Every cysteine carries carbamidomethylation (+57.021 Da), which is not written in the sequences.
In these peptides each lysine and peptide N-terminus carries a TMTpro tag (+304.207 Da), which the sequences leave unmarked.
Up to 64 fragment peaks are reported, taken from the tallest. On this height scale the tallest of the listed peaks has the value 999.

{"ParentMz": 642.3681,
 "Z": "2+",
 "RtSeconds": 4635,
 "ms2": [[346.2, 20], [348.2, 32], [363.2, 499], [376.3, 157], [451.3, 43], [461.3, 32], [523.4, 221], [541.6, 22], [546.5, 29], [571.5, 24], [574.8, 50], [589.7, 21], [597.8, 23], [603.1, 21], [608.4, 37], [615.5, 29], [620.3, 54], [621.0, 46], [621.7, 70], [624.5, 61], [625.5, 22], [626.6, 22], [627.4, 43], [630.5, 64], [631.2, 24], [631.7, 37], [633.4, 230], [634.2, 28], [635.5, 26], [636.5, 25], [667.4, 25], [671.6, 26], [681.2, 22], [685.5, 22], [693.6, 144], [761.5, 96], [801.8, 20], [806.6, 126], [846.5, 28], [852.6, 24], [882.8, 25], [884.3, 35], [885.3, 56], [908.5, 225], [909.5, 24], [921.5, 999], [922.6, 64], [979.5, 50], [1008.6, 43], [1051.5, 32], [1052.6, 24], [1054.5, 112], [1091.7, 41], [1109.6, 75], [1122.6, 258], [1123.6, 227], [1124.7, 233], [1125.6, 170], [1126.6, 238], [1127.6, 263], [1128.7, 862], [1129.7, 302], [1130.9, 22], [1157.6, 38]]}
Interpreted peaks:
  346.2 y3-NH3
  348.2 a1
  363.2 y3
  376.3 b1
  523.4 b2
  608.4 a3
  633.4 prec-H2O²⁺
  636.5 b3
  693.6 b4
  761.5 y7
  806.6 b5
  908.5 y8
  909.5 y8 13C
  921.5 b6
  922.6 b6 13C
  1008.6 b7
  1091.7 b8-H2O
  1109.6 b8
Top candidate: AFLGIDSTR, 99%
Molecular formula: C51[13C]7H95N13[15N]2O17; Monoisotopic mass: 1282.7206 Da; Precursor mass error: +0.8 ppm; Intensity explained: 44%; Cleavages seen: 8 of 8; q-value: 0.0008; Taxon: Mus musculus; Neutral mass: 1282.722 Da; Order not fixed by the main ion series: none

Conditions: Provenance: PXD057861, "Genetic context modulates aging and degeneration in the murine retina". The sample analysed here came from Mus musculus. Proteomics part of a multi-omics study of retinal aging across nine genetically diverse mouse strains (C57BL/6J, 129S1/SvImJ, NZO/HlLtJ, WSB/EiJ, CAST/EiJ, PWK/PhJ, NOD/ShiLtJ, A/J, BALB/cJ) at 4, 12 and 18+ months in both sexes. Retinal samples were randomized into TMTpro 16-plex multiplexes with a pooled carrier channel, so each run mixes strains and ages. Half retinas extracted in methanol:acetonitrile:water, protein pellets resolubilized, reduced, alkylated, trypsin digested, C18 cleaned, TMTpro 16-plex labelled with pooled carrier; nanoLC 180 min on Orbitrap Eclipse with FAIMS, SPS MS3 real-time search, positive mode. Digestion enzyme: trypsin. Instrument: Orbitrap Eclipse (fragmentation by CID). Expect fragment mass errors of up to 0.5 m/z.